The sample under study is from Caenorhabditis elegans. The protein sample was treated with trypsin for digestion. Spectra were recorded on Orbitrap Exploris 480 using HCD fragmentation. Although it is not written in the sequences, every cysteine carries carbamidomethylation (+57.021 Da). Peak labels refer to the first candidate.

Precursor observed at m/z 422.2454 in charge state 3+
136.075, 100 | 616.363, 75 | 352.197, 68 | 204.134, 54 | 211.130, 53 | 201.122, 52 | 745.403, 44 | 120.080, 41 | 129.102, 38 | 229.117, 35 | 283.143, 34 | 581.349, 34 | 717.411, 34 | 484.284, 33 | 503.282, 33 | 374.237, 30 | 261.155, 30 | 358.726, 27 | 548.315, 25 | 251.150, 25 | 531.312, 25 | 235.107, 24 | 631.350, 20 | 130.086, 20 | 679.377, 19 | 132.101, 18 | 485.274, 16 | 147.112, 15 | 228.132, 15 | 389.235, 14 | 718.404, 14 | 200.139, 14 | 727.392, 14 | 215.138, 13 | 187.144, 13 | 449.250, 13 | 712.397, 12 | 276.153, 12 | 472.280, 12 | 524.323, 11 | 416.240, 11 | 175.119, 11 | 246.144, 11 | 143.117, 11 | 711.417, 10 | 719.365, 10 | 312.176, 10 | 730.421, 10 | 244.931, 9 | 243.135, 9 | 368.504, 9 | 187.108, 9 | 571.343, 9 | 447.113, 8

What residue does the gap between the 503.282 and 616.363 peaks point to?
The observed gap, 113.081, agrees with the residue mass of leucine or isoleucine (L/I), 113.084.

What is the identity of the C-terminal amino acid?
Residue: lysine (K).

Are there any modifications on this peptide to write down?
Nope.

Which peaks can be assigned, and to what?
147.11 y1 +K
204.13 y2 +G
261.16 y3 +G
374.24 y4 +L
503.28 y5 +E
616.36 y6 +L
717.41 y7 +T
251.15 b2 +HL
352.20 b3 +T
449.25 b4 +P
548.32 b5 +V
129.10 y1-18
130.09 y1-17
187.11 y2-17
485.27 y5-18
631.35 b6-18
416.24 prec-18(3+)
228.13 int(LGG)

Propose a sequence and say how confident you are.
- HLTPVTLELGGK, probability 0.99

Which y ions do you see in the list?
y1, y2, y3, y4, y5, y6 and y7.

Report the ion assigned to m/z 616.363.
m/z 616.363 represents y6, namely the last 6 residues (LELGGK), charge 1+.